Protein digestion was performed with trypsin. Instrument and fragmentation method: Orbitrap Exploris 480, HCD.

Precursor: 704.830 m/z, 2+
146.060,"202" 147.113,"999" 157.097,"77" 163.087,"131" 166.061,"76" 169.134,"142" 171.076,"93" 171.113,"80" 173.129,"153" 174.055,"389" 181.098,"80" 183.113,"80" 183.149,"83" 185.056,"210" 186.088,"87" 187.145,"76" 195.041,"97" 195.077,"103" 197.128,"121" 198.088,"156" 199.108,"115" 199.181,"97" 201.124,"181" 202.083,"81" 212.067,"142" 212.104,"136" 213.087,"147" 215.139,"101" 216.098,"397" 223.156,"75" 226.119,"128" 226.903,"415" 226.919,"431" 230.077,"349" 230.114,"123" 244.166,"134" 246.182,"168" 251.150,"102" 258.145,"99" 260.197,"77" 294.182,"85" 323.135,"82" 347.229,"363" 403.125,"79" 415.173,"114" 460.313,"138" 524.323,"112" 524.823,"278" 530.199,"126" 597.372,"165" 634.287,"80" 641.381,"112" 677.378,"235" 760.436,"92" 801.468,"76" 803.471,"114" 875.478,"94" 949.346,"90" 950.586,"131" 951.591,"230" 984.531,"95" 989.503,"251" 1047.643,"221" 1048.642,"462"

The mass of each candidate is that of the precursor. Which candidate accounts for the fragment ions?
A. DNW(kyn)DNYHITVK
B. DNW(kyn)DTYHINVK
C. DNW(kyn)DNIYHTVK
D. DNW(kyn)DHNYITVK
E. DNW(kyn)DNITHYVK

Final answer: A, DNW(kyn)DNYHITVK. How many b and y ions match? 9 for A, 4 for B, 6 for C, 7 for D and 5 for E.

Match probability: 90%
Fragment annotation: 147.113 -> y1; 202.083 -> a2; 212.067 -> b2-H2O; 230.077 -> b2; 246.182 -> y2; 347.229 -> y3; 403.125 -> b3-NH3; 415.173 -> NYH internal; 460.313 -> y4; 530.199 -> DNYH internal; 597.372 -> y5; 760.436 -> y6; 949.346 -> b7; 989.503 -> y8